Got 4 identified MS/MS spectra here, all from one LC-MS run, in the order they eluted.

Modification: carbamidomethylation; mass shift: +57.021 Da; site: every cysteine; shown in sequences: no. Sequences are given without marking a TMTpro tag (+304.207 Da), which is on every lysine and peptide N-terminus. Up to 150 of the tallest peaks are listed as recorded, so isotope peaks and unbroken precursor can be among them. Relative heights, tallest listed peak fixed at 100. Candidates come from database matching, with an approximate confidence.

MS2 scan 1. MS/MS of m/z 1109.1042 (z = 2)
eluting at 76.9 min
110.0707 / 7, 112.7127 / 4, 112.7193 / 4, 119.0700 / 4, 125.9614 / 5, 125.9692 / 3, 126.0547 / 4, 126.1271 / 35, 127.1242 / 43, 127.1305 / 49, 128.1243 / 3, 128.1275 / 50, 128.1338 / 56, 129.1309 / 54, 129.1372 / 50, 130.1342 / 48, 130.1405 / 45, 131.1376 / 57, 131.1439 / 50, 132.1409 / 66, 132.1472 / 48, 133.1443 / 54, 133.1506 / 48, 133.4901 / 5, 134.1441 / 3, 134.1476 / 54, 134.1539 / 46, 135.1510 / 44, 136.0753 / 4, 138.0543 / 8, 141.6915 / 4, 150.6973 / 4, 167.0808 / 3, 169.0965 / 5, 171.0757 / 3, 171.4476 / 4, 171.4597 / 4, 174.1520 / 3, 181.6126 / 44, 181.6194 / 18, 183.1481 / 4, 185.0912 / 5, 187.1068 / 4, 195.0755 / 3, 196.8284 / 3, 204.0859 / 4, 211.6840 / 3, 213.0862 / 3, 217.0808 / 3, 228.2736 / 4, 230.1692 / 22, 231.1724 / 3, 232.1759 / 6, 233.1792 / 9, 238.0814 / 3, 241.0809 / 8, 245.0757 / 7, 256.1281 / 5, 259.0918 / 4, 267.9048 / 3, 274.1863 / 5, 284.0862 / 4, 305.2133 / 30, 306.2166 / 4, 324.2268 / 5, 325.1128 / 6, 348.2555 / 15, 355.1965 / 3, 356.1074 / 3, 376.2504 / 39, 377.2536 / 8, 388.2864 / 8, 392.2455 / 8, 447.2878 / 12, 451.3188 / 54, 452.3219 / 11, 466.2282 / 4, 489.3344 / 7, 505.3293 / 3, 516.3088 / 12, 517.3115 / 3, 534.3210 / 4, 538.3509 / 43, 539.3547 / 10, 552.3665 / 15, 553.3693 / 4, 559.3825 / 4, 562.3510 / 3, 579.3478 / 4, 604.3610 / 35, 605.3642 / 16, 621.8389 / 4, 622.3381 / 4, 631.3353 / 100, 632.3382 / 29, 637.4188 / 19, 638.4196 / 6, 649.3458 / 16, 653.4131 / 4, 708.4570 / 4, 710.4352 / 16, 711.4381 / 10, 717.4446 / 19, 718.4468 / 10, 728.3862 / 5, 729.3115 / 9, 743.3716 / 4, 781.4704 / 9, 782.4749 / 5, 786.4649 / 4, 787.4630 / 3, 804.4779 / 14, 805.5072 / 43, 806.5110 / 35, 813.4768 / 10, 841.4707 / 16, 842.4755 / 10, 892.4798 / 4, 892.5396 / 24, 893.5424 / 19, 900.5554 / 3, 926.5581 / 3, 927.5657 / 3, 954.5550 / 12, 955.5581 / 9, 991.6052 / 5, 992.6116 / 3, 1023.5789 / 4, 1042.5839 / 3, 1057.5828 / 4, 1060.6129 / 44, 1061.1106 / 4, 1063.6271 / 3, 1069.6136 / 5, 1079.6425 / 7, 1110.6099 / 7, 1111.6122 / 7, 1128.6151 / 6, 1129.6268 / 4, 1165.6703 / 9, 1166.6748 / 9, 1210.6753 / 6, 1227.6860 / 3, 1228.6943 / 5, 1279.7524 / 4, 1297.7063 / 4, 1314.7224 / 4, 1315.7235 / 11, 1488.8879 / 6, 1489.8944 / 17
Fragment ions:
451.3188  y1
538.3509  y2
637.4188  y3
708.4570  y4
805.5072  y5
892.5396  y6
991.6052  y7
1165.6703  y9
1488.8879  y12
376.2504  b1
447.2878  b2
729.3115  b4
516.3088  b3-H3PO4
631.3353  b4-H3PO4
728.3862  b5-H3PO4
841.4707  b6-H3PO4
954.5550  b7-H3PO4
1128.6151  b9-H3PO4
1227.6860  b10-H3PO4
1314.7224  b11-H3PO4
348.2555  a1
167.0808  int. SP-H2O
169.0965  int. PA
185.0912  int. SP
187.1068  int. SV
213.0862  int. DP
256.1281  int. SPA
324.2268  int. PLL
355.1965  int. VSPA
305.2133  tag ion
126.1271  reporter ion
127.1242  reporter ion
127.1305  reporter ion
128.1243  reporter ion
128.1275  reporter ion
128.1338  reporter ion
129.1309  reporter ion
129.1372  reporter ion
130.1342  reporter ion
130.1405  reporter ion
131.1376  reporter ion
131.1439  reporter ion
132.1409  reporter ion
132.1472  reporter ion
133.1443  reporter ion
133.1506  reporter ion
134.1441  reporter ion
134.1476  reporter ion
134.1539  reporter ion
135.1510  reporter ion
306.2166  tag ion iso1
377.2536  b1 iso1
452.3219  y1 iso1
517.3115  b3-H3PO4 iso1
539.3547  y2 iso1
632.3382  b4-H3PO4 iso1
638.4196  y3 iso1
806.5110  y5 iso1
842.4755  b6-H3PO4 iso1
893.5424  y6 iso1
955.5581  b7-H3PO4 iso1
992.6116  y7 iso1
1129.6268  b9-H3PO4 iso1
1166.6748  y9 iso1
Call: AAS[Phospho]DPLLSSVSPAVSK (prob. 99%)
Modified residues: phosphorylation on S3
Molecular formula: C82[13C]14H164N19[15N]4O33P
Intensity explained: 71%
Protein: Transcription factor E3 (TFE3, P19532)
Precursor neutral mass: 2216.194 Da

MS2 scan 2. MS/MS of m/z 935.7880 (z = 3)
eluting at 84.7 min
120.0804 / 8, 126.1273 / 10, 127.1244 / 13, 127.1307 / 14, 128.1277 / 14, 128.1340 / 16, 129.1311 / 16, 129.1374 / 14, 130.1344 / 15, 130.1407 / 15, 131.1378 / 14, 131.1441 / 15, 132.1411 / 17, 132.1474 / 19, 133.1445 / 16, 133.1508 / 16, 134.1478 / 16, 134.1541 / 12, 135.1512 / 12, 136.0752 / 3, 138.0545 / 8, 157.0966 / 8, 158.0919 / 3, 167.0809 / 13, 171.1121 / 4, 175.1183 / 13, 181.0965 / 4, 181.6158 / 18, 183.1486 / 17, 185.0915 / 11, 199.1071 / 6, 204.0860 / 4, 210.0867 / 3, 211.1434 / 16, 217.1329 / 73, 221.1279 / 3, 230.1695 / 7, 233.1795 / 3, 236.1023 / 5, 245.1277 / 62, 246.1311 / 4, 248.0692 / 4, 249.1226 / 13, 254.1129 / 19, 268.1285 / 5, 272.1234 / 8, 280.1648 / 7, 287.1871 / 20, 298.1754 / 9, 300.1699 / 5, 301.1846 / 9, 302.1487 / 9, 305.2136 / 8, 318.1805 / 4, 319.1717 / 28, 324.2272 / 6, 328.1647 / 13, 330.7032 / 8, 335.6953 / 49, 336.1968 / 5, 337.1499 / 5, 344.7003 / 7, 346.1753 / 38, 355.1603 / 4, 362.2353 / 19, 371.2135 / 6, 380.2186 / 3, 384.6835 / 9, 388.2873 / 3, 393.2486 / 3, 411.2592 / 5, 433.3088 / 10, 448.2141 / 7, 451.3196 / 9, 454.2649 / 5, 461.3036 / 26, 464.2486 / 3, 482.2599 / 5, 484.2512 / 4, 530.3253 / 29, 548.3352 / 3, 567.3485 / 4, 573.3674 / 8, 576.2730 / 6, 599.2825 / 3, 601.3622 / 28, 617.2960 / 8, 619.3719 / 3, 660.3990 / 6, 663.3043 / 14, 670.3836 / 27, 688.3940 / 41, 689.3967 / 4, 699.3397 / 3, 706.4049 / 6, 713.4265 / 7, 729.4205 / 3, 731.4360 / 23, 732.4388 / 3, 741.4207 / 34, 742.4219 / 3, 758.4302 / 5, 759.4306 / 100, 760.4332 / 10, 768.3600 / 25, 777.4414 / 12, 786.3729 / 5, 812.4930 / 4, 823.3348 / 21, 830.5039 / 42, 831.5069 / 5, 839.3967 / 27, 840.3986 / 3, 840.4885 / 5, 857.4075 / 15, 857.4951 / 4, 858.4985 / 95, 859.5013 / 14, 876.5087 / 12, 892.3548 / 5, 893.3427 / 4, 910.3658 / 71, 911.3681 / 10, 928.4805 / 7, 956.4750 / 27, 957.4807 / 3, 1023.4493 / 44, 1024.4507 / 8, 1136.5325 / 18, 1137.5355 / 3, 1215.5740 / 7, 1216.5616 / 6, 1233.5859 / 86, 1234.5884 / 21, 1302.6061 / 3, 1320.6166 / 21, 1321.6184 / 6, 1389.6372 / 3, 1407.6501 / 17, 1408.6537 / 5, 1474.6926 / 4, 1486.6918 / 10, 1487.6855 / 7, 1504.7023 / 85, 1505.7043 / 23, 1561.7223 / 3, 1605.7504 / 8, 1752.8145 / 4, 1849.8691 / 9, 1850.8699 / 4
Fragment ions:
175.1183  y1
319.1717  y3
448.2141  y4
576.2730  y5
663.3043  y6
823.3348  y7
910.3658  y8
1023.4493  y9
1136.5325  y10
1233.5859  y11
617.2960  y11^2+
1320.6166  y12
1407.6501  y13
1504.7023  y14
1605.7504  y15
1752.8145  y16
1849.8691  y17
362.2353  b1
461.3036  b2
699.3397  b4
786.3729  b5
857.4075  b6
956.4750  b7
158.0919  y1-NH3
302.1487  y3-NH3
892.3548  y8-H2O
893.3427  y8-NH3
1215.5740  y11-H2O
1216.5616  y11-NH3
1302.6061  y12-H2O
1389.6372  y13-H2O
1486.6918  y14-H2O
530.3253  b3-H3PO4
601.3622  b4-H3PO4
688.3940  b5-H3PO4
768.3600  b5-H2O
759.4306  b6-H3PO4
839.3967  b6-H2O
858.4985  b7-H3PO4
433.3088  a2
928.4805  a7
157.0966  int. PS-CO
167.0809  int. PS-H2O
171.1121  int. AV
181.0965  int. TP-H2O
183.1486  int. PL-CO
185.0915  int. PS
199.1071  int. TP
211.1434  int. PL
217.1329  int. PF-CO
221.1279  int. FT-CO
245.1277  int. PF
248.0692  int. SC
249.1226  int. FT
254.1129  int. PSS-H2O
272.1234  int. PSS
280.1648  int. SPL-H2O
298.1754  int. SPL
324.2272  int. PLL
328.1647  int. PFT-H2O
346.1753  int. PFT
411.2592  int. SPLL
482.2599  int. PSSPL
120.0804  imm(F)
305.2136  tag ion
126.1273  reporter ion
127.1244  reporter ion
127.1307  reporter ion
128.1277  reporter ion
128.1340  reporter ion
129.1311  reporter ion
129.1374  reporter ion
130.1344  reporter ion
130.1407  reporter ion
131.1378  reporter ion
131.1441  reporter ion
132.1411  reporter ion
132.1474  reporter ion
133.1445  reporter ion
133.1508  reporter ion
134.1478  reporter ion
134.1541  reporter ion
135.1512  reporter ion
246.1311  int. PF iso1
689.3967  b5-H3PO4 iso1
760.4332  b6-H3PO4 iso1
840.3986  b6-H2O iso1
859.5013  b7-H3PO4 iso1
911.3681  y8 iso1
957.4807  b7 iso1
1024.4507  y9 iso1
1137.5355  y10 iso1
1234.5884  y11 iso1
1321.6184  y12 iso1
1408.6537  y13 iso1
1487.6855  y14-H2O iso1
1505.7043  y14 iso1
1850.8699  y17 iso1
Call: GVS[Phospho]ASAVPFTPSSPLLSCSQEGSR (prob. 99%)
Modified residues: phosphorylation on S3
Molecular formula: C110[13C]7H191N30[15N]2O43PS
Intensity explained: 79%
Protein: ARF GTPase-activating protein GIT1 (GIT1, Q9Y2X7)
Precursor neutral mass: 2804.342 Da

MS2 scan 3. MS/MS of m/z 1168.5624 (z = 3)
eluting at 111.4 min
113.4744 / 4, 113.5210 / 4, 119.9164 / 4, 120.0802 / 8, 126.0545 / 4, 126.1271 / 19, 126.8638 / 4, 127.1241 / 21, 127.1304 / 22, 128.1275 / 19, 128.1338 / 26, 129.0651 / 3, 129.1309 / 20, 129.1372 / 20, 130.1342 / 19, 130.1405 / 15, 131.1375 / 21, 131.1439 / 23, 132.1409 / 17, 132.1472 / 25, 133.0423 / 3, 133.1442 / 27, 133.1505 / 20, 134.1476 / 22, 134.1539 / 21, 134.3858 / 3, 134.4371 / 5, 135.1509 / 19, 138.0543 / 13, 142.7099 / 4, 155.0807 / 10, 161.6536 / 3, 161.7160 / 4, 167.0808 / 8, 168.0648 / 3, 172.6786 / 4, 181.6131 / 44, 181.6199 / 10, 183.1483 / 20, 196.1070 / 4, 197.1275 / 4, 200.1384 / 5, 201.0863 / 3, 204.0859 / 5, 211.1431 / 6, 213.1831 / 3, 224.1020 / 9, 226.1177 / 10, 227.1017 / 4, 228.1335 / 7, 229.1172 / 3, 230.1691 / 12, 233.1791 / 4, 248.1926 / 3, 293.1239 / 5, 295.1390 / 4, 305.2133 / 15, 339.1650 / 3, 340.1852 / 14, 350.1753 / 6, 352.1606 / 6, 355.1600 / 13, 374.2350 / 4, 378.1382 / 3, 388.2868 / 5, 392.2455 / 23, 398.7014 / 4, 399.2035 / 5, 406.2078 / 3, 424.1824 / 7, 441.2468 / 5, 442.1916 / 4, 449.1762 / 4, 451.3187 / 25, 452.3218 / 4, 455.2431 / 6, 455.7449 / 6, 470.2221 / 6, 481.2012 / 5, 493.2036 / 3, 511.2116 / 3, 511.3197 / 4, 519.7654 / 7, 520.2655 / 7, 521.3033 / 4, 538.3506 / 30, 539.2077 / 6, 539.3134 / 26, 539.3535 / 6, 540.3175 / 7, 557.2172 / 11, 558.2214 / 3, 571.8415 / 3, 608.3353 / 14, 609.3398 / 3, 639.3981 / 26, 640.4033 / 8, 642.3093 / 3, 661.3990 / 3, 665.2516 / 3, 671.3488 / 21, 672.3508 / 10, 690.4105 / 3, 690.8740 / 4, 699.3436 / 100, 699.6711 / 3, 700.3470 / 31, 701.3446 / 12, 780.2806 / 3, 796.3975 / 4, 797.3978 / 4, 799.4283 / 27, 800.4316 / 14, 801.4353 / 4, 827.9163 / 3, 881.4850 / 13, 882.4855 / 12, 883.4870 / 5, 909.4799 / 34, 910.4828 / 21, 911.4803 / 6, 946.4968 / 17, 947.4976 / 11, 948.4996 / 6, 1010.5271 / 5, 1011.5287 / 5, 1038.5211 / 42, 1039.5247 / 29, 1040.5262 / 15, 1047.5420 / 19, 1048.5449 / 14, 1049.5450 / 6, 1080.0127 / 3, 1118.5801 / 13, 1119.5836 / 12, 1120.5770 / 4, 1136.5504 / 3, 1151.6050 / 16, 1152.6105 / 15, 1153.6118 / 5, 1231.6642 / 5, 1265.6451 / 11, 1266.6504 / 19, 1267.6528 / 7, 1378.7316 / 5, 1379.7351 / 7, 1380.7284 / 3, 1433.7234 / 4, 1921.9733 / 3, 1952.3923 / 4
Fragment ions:
451.3187  y1
538.3506  y2
639.3981  y3
799.4283  y4
946.4968  y5
1047.5420  y6
1118.5801  y7
1231.6642  y8
1433.7234  y10
392.2455  b1
539.3134  b2
699.3436  b3
796.3975  b4
909.4799  b5
1038.5211  b6
1151.6050  b7
1265.6451  b8
1378.7316  b9
521.3033  b2-H2O
511.3197  a2
671.3488  a3
881.4850  a5
1010.5271  a6
129.0651  int. GA
155.0807  int. PG
183.1483  int. PI-CO
200.1384  int. LN-CO
201.0863  int. AE
211.1431  int. PI
226.1177  int. PGA
228.1335  int. LN
229.1172  int. DL
340.1852  int. PIE
355.1600  int. PGAE
442.1916  int. PGAES
557.2172  int. PGAESD
120.0802  imm(F)
133.0423  imm(C(cam))
305.2133  tag ion
126.1271  reporter ion
127.1241  reporter ion
127.1304  reporter ion
128.1275  reporter ion
128.1338  reporter ion
129.1309  reporter ion
129.1372  reporter ion
130.1342  reporter ion
130.1405  reporter ion
131.1375  reporter ion
131.1439  reporter ion
132.1409  reporter ion
132.1472  reporter ion
133.1442  reporter ion
133.1505  reporter ion
134.1476  reporter ion
134.1539  reporter ion
135.1509  reporter ion
452.3218  y1 iso1
539.3535  y2 iso1
540.3175  b2 iso1
558.2214  int. PGAESD iso1
640.4033  y3 iso1
672.3508  a3 iso1
700.3470  b3 iso1
701.3446  b3 iso2
800.4316  y4 iso1
801.4353  y4 iso2
882.4855  a5 iso1
883.4870  a5 iso2
910.4828  b5 iso1
911.4803  b5 iso2
947.4976  y5 iso1
948.4996  y5 iso2
1011.5287  a6 iso1
1039.5247  b6 iso1
1040.5262  b6 iso2
1048.5449  y6 iso1
1049.5450  y6 iso2
1119.5836  y7 iso1
1120.5770  y7 iso2
1152.6105  b7 iso1
1153.6118  b7 iso2
1379.7351  b9 iso1
1380.7284  b9 iso2
Call: SFCPIELNINGS[Phospho]PGAESDLATFCTSK (prob. 98%)
Modified residues: phosphorylation on S12
Molecular formula: C136[13C]14H238N33[15N]4O52PS2
Intensity explained: 77%
Protein: Histone-lysine N-methyltransferase SETD2 (SETD2, Q9BYW2)
Precursor neutral mass: 3502.665 Da

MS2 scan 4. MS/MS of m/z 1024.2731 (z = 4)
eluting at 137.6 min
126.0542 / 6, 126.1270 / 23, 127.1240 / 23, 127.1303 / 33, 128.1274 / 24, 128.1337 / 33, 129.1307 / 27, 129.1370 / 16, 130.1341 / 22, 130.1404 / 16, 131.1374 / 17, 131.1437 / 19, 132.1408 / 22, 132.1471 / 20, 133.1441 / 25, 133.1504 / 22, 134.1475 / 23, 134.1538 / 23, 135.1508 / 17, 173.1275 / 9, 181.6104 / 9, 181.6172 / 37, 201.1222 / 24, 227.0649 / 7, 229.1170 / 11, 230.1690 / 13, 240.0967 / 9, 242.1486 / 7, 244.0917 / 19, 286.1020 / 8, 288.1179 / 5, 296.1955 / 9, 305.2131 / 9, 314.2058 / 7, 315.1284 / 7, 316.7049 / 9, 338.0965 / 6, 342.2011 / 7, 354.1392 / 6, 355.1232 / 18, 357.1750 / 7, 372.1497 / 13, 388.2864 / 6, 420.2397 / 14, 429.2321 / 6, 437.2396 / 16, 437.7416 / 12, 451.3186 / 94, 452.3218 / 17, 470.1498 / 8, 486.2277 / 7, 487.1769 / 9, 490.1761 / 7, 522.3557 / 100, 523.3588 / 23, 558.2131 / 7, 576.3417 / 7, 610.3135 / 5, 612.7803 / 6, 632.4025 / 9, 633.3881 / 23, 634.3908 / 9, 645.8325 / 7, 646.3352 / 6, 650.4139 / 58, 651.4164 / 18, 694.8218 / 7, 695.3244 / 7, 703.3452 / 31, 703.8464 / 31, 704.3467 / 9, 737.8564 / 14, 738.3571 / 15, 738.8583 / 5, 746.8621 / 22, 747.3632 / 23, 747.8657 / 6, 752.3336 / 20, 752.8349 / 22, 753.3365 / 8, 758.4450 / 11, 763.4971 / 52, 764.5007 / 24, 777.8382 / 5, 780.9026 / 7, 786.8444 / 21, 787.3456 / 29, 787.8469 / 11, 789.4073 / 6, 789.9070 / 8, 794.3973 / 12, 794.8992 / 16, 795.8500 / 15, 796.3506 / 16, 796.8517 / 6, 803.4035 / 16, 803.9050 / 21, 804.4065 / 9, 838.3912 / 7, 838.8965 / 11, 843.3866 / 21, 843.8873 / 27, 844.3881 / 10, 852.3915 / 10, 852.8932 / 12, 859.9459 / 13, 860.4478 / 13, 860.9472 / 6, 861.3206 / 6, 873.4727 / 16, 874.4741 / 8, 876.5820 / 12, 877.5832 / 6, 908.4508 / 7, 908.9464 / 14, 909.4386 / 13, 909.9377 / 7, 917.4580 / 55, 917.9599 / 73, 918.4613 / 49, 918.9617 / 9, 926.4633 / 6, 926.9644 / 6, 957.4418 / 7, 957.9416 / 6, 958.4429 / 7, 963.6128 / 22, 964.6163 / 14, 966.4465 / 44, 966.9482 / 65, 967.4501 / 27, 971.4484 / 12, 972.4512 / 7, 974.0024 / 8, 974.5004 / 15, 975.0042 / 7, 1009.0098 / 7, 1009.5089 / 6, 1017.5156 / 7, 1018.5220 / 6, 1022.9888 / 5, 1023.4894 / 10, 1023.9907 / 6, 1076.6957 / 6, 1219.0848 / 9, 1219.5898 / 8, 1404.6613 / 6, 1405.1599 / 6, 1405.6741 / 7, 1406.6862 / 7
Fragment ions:
451.3186  y1
522.3557  y2
650.4139  y3
763.4971  y4
876.5820  y5
963.6128  y6
1076.6957  y7
420.2397  b1
576.3417  b2
971.4484  b5
486.2277  b5^2+
694.8218  b10^2+
752.3336  b11^2+
795.8500  b12^2+
852.3915  b13^2+
966.4465  b15^2+
632.4025  y3-H2O
633.3881  y3-NH3
758.4450  b4-H3PO4
873.4727  b5-H3PO4
437.2396  b5-H3PO4^2+
610.3135  b9-H3PO4^2+
645.8325  b10-H3PO4^2+
703.3452  b11-H3PO4^2+
746.8621  b12-H3PO4^2+
786.8444  b12-H2O^2+
803.4035  b13-H3PO4^2+
843.3866  b13-H2O^2+
859.9459  b14-H3PO4^2+
917.4580  b15-H3PO4^2+
957.4418  b15-H2O^2+
974.0024  b16-H3PO4^2+
1017.5156  b17-H3PO4^2+
173.1275  int. SL-CO
201.1222  int. SL
229.1170  int. LD
242.1486  int. LQ
244.0917  int. DQ
288.1179  int. SEA
296.1955  int. SLL-H2O
314.2058  int. SLL
315.1284  int. ADQ
342.2011  int. LLD
357.1750  int. QDL
372.1497  int. DQQ
429.2321  int. DSLL
487.1769  int. DQQD
305.2131  tag ion
126.1270  reporter ion
127.1240  reporter ion
127.1303  reporter ion
128.1274  reporter ion
128.1337  reporter ion
129.1307  reporter ion
129.1370  reporter ion
130.1341  reporter ion
130.1404  reporter ion
131.1374  reporter ion
131.1437  reporter ion
132.1408  reporter ion
132.1471  reporter ion
133.1441  reporter ion
133.1504  reporter ion
134.1475  reporter ion
134.1538  reporter ion
135.1508  reporter ion
437.7416  b5-H3PO4^2+ iso1
452.3218  y1 iso1
523.3588  y2 iso1
634.3908  y3-NH3 iso1
646.3352  b10-H3PO4^2+ iso1
651.4164  y3 iso1
695.3244  b10^2+ iso1
703.8464  b11-H3PO4^2+ iso1
704.3467  b11-H3PO4^2+ iso2
747.3632  b12-H3PO4^2+ iso1
747.8657  b12-H3PO4^2+ iso2
752.8349  b11^2+ iso1
753.3365  b11^2+ iso2
764.5007  y4 iso1
787.3456  b12-H2O^2+ iso1
787.8469  b12-H2O^2+ iso2
796.3506  b12^2+ iso1
796.8517  b12^2+ iso2
803.9050  b13-H3PO4^2+ iso1
804.4065  b13-H3PO4^2+ iso2
843.8873  b13-H2O^2+ iso1
844.3881  b13-H2O^2+ iso2
852.8932  b13^2+ iso1
860.4478  b14-H3PO4^2+ iso1
860.9472  b14-H3PO4^2+ iso2
874.4741  b5-H3PO4 iso1
877.5832  y5 iso1
917.9599  b15-H3PO4^2+ iso1
918.4613  b15-H3PO4^2+ iso2
918.9617  b15-H3PO4^2+ iso3
957.9416  b15-H2O^2+ iso1
958.4429  b15-H2O^2+ iso2
964.6163  y6 iso1
966.9482  b15^2+ iso1
967.4501  b15^2+ iso2
972.4512  b5 iso1
974.5004  b16-H3PO4^2+ iso1
975.0042  b16-H3PO4^2+ iso2
Call: DRLS[Phospho]DSTTGADSLLDISSEADQQDLLSLLQAK (prob. 98%)
Modified residues: phosphorylation on S4
Molecular formula: C157[13C]14H288N41[15N]4O67P
Intensity explained: 83%
Protein: Ankycorbin (RAI14, Q9P0K7)
Precursor neutral mass: 4093.063 Da

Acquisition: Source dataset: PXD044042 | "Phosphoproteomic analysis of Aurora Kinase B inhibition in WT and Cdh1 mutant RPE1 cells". Biological source: Homo sapiens. The study asks how inhibition of Aurora kinase B with barasertib changes protein phosphorylation in wild-type and Cdh1 mutant RPE1 cells. Conditions were multiplexed with TMT16 labelling, and phosphopeptides were enriched and analysed; both runs hold the pooled labelled mix. Sample details: strain: RPE1; material: cells; tmt mix: wild type and Cdh1 mutant, barasertib and untreated. The peptides result from digestion with trypsin. Acquisition details: instrument Orbitrap Eclipse, fragmentation HCD.